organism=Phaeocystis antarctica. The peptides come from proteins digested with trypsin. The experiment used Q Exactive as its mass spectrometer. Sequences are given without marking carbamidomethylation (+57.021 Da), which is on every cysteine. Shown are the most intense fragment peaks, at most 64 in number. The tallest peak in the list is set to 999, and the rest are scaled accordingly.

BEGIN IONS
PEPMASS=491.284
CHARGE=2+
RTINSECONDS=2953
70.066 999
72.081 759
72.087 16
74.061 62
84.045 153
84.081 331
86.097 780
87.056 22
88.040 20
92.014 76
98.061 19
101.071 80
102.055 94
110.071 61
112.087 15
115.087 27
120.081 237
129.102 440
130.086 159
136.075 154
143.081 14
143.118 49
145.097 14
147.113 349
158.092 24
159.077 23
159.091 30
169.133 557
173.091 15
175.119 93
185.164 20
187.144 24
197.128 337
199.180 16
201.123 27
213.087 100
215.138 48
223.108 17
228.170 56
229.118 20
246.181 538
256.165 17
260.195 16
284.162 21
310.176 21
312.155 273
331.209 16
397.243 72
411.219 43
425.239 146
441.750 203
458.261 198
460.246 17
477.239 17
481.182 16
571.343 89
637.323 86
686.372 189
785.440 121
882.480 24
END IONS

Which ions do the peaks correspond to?
70.07 [imm. P] | 72.08 [imm. V] | 84.08 [imm. K-NH3] | 86.10 [imm. L/I] | 88.04 [imm. D] | 129.10 [y1-H2O] | 130.09 [y1-NH3] | 147.11 [y1] | 169.13 [a2] | 197.13 [b2] | 201.12 [internal-DL-CO] | 213.09 [internal-PD] | 228.17 [y2-H2O] | 229.12 [internal-DL] | 246.18 [y2] | 312.16 [internal-PVD] | 411.22 [b4] | 425.24 [internal-PVDL] | 441.75 [y8++] | 458.26 [y4] | 571.34 [y5] | 637.32 [internal-PVDLPD] | 686.37 [y6] | 785.44 [y7]

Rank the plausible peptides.
1. VPVDLPDVK (prob. 0.99)

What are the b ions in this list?
b2 and b4.